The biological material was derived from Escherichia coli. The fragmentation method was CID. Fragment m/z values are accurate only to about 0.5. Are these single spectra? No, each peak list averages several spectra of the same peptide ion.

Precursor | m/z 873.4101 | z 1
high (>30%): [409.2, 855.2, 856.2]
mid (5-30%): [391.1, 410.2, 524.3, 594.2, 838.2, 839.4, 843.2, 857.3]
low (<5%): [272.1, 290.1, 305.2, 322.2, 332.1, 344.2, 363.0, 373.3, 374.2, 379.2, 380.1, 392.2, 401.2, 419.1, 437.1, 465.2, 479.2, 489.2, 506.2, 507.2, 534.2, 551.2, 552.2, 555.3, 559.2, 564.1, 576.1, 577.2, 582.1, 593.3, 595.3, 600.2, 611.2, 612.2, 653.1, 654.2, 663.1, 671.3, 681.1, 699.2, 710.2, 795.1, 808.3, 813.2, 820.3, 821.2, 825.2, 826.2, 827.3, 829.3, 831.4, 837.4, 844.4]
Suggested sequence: YVSDSFR
Confidence: 0.99
Theoretical neutral mass: 872.4028 Da
Explained intensity: 43%
Taxon: Escherichia coli
Marked peaks: 409.2 y3, 410.2 y3 iso1, 594.2 y5-NH3, 595.3 y5-NH3 iso1, 855.2 precursor-H2O